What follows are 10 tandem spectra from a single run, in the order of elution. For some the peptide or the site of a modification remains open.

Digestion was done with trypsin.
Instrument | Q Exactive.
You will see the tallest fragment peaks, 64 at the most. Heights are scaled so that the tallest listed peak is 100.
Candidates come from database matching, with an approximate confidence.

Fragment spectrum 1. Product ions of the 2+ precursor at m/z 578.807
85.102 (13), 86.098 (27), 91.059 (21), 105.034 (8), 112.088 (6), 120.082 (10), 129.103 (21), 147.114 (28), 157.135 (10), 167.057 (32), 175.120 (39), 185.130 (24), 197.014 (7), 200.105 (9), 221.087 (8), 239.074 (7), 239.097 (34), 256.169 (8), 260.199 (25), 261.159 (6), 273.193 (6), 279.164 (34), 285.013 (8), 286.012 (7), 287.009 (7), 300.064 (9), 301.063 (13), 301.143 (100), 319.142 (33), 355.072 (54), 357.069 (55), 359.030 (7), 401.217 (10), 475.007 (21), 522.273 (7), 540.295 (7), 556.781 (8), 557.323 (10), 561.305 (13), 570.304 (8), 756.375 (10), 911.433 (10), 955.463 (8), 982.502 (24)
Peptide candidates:
1. LAAQTDRPER - fairly high, 95%
Formula: C47H81N17O17
Backbone bonds with an ion: 6 of 9
Order not fixed by the main ion series: Q4-D6, P8-E9
Assigned peaks: 86.098 = immonium L/I | 112.088 = immonium R-NH3 | 157.135 = a2 | 175.120 = y1 | 185.130 = b2 | 256.169 = b3 | 401.217 = y3 | 522.273 = y9^2 | 540.295 = y4-NH3 | 557.323 = y4 | 570.304 = p-NH3^2 | 756.375 = y6-NH3 | 955.463 = y8-NH3 | 982.502 = b9

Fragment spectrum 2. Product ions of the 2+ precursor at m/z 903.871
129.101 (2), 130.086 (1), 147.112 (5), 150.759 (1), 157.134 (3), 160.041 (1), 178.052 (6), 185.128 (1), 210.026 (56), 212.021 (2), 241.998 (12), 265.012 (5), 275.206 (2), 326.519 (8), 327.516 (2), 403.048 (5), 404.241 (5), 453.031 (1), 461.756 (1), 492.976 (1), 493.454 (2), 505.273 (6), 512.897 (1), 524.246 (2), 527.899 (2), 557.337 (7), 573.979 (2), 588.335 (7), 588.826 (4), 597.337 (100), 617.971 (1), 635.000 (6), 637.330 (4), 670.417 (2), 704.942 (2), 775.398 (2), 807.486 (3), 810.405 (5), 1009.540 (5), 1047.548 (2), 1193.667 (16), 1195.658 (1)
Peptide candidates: not identified

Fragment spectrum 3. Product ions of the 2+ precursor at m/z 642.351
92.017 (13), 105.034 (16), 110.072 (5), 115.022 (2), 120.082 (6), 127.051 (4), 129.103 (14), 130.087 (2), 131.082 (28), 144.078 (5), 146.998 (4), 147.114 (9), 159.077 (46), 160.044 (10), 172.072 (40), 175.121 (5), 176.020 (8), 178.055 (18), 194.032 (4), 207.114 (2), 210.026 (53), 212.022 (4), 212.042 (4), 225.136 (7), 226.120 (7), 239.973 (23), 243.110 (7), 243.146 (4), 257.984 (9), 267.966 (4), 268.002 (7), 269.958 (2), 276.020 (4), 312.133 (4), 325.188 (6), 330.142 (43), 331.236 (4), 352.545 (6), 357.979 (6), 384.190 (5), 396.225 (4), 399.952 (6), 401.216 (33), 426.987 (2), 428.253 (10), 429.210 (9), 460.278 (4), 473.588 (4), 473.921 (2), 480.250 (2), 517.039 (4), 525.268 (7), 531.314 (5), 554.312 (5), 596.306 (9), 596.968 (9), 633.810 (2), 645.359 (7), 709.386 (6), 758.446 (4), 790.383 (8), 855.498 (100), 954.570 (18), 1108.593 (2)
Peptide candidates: not identified

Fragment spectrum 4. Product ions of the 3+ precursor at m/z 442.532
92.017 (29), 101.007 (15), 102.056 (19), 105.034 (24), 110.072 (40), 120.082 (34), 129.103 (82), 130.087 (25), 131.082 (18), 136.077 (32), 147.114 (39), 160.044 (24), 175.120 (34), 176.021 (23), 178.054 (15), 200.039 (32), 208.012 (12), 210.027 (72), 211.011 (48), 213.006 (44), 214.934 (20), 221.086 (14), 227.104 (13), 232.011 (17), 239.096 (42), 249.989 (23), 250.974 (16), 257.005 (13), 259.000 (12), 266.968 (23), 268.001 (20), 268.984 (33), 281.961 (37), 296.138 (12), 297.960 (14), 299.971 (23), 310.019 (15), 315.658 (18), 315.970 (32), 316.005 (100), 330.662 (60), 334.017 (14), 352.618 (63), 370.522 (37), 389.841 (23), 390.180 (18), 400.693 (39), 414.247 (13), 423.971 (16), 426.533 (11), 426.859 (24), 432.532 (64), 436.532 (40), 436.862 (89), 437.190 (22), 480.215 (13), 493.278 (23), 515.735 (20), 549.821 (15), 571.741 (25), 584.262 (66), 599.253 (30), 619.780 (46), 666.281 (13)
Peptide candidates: unknown

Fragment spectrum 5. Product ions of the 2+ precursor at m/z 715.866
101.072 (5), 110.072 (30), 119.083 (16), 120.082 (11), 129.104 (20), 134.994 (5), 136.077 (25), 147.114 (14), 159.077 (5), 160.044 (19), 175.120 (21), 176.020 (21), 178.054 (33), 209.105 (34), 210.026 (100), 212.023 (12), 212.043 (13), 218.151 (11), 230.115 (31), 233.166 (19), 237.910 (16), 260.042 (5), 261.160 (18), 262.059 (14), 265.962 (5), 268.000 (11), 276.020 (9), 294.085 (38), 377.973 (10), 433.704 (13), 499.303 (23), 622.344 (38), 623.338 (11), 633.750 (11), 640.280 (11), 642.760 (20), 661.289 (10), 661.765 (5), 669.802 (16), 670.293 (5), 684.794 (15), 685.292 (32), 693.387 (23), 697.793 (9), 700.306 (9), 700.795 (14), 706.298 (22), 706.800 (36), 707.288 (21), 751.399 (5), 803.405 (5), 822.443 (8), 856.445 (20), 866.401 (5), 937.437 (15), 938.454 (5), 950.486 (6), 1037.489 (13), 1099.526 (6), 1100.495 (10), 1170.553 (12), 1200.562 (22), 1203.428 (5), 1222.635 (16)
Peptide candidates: none found

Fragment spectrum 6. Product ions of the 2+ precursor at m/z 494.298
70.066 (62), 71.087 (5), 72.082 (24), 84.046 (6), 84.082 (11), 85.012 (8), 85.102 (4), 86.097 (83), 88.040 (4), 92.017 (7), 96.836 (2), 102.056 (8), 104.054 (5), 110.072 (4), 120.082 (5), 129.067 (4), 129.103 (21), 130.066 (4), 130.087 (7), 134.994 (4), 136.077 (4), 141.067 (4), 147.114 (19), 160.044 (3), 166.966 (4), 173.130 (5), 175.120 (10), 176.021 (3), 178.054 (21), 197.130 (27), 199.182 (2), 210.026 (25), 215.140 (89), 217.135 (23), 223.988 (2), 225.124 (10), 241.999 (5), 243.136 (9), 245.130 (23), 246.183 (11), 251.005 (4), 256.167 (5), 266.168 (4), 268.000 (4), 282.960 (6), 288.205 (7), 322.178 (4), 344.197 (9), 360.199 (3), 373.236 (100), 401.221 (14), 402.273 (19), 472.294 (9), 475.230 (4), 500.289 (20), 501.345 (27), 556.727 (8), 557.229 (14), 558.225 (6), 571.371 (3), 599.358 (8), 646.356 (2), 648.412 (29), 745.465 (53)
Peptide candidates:
1. ELPFVGVVK - fairly high, 95%
Formula: C48H78N10O12
Backbone bonds with an ion: 6 of 8
Order not fixed by the main ion series: E1-L2, G6-V7
Assigned peaks: 70.066 = immonium P | 72.082 = immonium V | 84.046 = immonium E-H2O | 84.082 = immonium K-NH3 | 86.097 = immonium L/I | 102.056 = a1 | 120.082 = immonium F | 129.103 = y1-H2O | 130.087 = y1-NH3 | 147.114 = y1 | 215.140 = a2 | 217.135 = internal PF-CO | 225.124 = b2-H2O | 243.136 = b2 | 245.130 = internal PF | 246.183 = y2 | 256.167 = internal VGV | 322.178 = b3-H2O | 344.197 = internal PFV | 373.236 = y7^2 | 401.221 = internal PFVG | 402.273 = y4 | 500.289 = internal PFVGV | 501.345 = y5 | 599.358 = internal PFVGVV | 648.412 = y6 | 745.465 = y7

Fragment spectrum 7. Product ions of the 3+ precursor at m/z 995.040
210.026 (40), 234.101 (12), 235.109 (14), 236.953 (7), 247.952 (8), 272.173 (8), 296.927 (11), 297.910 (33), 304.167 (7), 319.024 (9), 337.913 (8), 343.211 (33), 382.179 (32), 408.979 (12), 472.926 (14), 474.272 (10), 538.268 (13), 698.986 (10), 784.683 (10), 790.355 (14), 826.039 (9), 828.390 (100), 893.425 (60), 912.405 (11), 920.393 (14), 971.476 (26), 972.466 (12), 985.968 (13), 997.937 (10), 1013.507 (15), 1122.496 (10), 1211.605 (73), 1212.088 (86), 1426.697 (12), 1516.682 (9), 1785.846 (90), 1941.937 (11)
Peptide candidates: no peptide assigned

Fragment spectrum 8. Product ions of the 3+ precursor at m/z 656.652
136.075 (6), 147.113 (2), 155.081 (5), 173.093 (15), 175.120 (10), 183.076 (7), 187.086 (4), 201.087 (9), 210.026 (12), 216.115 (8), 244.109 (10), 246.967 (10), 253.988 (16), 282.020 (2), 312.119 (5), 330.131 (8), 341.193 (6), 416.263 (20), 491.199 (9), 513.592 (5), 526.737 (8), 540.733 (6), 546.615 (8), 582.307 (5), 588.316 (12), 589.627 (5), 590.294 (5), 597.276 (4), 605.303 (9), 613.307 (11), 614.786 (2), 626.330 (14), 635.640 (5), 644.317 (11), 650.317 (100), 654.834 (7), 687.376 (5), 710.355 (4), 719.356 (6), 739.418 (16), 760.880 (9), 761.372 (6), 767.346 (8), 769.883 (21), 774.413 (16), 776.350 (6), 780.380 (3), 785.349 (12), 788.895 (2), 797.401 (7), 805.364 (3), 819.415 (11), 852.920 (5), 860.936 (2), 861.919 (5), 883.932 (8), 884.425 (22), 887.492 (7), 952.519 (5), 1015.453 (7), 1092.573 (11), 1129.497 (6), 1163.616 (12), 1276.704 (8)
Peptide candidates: not identified

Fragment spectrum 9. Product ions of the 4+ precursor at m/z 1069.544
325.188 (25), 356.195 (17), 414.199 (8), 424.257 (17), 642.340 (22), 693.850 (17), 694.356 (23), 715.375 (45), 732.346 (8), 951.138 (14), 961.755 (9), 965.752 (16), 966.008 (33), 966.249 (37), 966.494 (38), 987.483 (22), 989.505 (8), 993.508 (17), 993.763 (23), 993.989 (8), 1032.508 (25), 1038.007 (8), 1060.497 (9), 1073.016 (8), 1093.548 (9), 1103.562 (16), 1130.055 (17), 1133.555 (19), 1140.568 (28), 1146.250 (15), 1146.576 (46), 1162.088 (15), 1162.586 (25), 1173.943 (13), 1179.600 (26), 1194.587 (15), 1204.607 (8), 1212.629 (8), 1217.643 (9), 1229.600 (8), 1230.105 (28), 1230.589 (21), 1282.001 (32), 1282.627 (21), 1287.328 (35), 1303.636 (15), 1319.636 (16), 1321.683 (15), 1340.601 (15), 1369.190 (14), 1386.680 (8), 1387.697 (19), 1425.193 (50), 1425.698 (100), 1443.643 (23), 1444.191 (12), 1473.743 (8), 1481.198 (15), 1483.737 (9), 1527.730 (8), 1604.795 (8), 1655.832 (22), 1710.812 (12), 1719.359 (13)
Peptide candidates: unassigned

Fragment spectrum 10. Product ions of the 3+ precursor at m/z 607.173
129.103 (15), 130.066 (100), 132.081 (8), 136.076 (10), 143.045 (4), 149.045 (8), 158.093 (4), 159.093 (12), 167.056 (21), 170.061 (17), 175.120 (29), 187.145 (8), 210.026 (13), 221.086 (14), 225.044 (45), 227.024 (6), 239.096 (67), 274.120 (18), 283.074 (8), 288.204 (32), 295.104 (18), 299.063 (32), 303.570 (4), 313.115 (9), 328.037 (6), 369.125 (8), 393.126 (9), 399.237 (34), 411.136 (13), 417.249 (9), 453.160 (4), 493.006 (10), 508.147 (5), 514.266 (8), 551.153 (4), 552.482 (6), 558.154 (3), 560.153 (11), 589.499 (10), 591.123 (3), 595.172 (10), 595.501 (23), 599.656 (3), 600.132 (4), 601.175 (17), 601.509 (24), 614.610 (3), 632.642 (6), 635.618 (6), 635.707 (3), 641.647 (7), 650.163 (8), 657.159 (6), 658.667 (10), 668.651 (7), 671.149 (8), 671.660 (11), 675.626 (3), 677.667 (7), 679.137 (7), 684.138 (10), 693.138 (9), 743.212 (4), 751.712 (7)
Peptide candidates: no peptide assigned